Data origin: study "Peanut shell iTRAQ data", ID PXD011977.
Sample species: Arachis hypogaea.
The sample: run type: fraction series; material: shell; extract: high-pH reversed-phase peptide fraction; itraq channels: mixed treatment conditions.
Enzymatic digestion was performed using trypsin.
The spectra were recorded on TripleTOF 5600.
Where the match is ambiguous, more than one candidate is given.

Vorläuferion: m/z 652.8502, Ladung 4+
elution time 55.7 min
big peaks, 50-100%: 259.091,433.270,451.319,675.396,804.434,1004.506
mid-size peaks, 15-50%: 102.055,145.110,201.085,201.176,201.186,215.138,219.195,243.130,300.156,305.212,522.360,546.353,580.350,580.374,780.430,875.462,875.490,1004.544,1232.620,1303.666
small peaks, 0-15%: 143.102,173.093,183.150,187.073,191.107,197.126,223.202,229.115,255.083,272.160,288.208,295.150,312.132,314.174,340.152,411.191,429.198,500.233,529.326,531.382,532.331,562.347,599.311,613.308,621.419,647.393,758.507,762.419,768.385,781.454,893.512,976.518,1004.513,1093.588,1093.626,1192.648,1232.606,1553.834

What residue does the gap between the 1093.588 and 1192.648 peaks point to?
Taking the difference yields 99.060, in agreement with valine (V), residue mass 99.068.

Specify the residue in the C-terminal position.
K, lysine.

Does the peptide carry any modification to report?
Yes, the peptide is modified: an iTRAQ 8-plex tag on the N-terminus and an iTRAQ 8-plex tag on K18.

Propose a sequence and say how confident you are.
(itraq8)-QLEEAEIDAIVAEIEAEK(itraq8)
P(correct): 99%

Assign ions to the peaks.
mz,ion
451.32,y1
259.09,internal-EE
433.27,b1
804.43,b4
675.40,b3
546.35,b2
1004.54,y6-H2O
780.43,y4
580.35,y2
305.21,whole tag
1303.67,b9
201.09,internal-EA
102.06,imm E
875.49,b5
1232.62,b8
1093.59,y7
762.42,y4-H2O
229.12,internal-ID
893.51,y5
562.35,y2-H2O
429.20,internal-AEID
1004.51,b6
1192.65,y8
173.09,internal-EA-CO
976.52,a6
529.33,b2-NH3
647.39,a3

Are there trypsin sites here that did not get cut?
There are none.

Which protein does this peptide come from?
Proteasome subunit alpha type (Ahy_A01g003955, A0A445EUM0), residues 218 to 235.

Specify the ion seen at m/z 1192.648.
mz=1192.648; ion=y8; description=the last 8 residues (VAEIEAEK), charge 1+

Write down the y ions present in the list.
y1, y2, y4, y5, y7 and y8.